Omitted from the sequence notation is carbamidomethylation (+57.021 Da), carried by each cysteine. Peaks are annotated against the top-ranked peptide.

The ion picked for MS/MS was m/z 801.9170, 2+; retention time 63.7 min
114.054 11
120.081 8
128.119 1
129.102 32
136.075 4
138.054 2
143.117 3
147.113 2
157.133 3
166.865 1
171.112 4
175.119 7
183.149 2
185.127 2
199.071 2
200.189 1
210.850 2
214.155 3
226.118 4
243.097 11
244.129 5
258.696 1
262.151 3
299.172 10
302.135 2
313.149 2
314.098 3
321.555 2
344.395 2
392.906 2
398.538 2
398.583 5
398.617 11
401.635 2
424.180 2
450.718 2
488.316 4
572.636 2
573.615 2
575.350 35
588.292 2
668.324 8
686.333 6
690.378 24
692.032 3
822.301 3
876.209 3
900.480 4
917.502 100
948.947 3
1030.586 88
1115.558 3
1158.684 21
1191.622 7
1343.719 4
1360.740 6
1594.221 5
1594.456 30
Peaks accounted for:
- 175.119: y1 +R
- 262.151: y2 +S
- 488.316: y4 +LI
- 575.350: y5 +S
- 690.378: y6 +D
- 917.502: y8 +NI
- 1030.586: y9 +L
- 1158.684: y10 +K
- 1360.740: y12 +SD
- 114.054: b1 +(ac)-A
- 243.097: b2 +E
- 686.333: b6
- 900.480: y8-NH3
- 1343.719: y12-NH3
- 668.324: b6-H2O
- 302.135: a3
- 244.129: internal DK
Peptide: (ac)-AESDKLNIDSLISR, 0.99
Mods: acetylation on the N-terminus
Chemical formula: C67H115N19O26
Error: -4.1 ppm
Explained intensity: 64%
Bond coverage: 10 of 13
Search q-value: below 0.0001
Protein match: Serine/threonine-protein phosphatase (G4VGS4)
Residues: 2-15
Species: Schistosoma mansoni

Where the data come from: Derived from Schistosoma mansoni. Recorded for this sample: material: esophageal fragment of adult worm; time: adult, 45 days after mouse infection. The digesting enzyme was trypsin. The spectra were recorded on Q Exactive HF.